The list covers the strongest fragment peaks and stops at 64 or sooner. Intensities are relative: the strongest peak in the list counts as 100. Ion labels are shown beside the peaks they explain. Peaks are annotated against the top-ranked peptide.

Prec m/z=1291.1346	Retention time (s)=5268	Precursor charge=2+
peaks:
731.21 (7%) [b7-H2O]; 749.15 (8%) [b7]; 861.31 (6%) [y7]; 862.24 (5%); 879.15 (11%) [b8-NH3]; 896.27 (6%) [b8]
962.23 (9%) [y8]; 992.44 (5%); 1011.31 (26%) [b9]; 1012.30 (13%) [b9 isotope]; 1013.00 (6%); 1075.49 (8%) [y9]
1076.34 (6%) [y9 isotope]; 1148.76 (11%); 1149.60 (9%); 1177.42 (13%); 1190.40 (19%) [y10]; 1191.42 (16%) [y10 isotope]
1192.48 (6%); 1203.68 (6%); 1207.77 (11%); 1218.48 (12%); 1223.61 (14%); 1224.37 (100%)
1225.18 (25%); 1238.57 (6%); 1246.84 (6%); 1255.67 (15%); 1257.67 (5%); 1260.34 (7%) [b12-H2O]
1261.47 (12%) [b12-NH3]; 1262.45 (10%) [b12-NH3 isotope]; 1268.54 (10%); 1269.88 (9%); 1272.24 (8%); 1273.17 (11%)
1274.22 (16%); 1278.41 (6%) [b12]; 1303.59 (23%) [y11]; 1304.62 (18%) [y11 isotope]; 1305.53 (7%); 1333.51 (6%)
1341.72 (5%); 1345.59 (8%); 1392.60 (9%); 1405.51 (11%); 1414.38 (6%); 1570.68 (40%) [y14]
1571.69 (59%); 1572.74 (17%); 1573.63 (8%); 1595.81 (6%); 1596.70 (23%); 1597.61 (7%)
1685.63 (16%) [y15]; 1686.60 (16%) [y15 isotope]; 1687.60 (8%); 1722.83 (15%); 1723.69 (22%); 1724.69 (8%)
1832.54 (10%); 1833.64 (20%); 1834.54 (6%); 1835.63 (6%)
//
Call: VYDNGSIFDPAVLDLTDEDLLEK
Confidence: probable
Mods: none
Intensity explained: 33%
Bond coverage: 8 of 22
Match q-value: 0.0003

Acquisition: Untargeted LC-MS runs of samples labelled Opuntia (prickly pear cactus), in two groups coded E and EndoR that were acquired on different occasions. Protease for the digest: trypsin. Precursor fragmentation: CID. The fragment scans are low resolution (about ±0.5 m/z).